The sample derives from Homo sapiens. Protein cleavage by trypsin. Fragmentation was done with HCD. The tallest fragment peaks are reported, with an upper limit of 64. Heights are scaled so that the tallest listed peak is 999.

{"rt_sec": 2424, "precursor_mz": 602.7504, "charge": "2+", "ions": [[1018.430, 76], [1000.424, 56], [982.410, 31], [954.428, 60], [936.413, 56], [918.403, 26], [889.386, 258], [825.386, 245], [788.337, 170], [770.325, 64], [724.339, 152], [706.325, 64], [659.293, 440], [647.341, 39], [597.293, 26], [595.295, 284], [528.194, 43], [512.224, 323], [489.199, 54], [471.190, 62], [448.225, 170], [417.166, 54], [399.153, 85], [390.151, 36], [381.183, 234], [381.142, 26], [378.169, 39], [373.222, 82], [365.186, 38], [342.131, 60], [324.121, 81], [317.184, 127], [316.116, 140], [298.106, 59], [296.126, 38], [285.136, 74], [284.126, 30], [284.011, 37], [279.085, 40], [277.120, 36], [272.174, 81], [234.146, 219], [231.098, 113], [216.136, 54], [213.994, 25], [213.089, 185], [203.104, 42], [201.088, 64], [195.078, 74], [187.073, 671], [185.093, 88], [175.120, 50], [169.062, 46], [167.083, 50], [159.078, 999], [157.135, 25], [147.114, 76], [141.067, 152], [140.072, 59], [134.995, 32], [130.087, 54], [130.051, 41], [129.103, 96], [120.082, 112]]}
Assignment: DAETEFMM[Oxidation]SK - moderate; DAETEFM[Oxidation]MSK - very weak
Localization is not certain.
Species: Homo sapiens
Peaks accounted for, taking the likeliest candidate:
ion	m/z
y(1) +K	147.114
y(2) +S	234.146
y(3) +M[Oxidation]	381.183
y(4) +M	512.224
y(5) +F	659.293
y(6) +E	788.337
y(7) +T	889.386
y(8) +E	1018.430
b(2) +DA	187.073
b(3) +E	316.116
b(4) +T	417.166
y(1)-H2O	129.103
y(1)-NH3	130.087
y(2)-H2O	216.136
y(3)-CH4SO	317.184
y(4)-CH4SO	448.225
y(5)-CH4SO	595.295
y(6)-CH4SO	724.339
y(6)-H2O	770.325
y(7)-CH4SO	825.386
y(8)-CH4SO	954.428
y(8)-H2O	1000.424
b(2)-H2O	169.062
b(3)-H2O	298.106
b(4)-H2O	399.153
b(5)-H2O	528.194
a(2)	159.078
int. AE	201.088
int. ET-CO	203.104
int. ET-H2O	213.089
int. ET	231.098
int. EF	277.120
int. MM[Oxidation]	279.085
int. TEF	378.169
imm F	120.082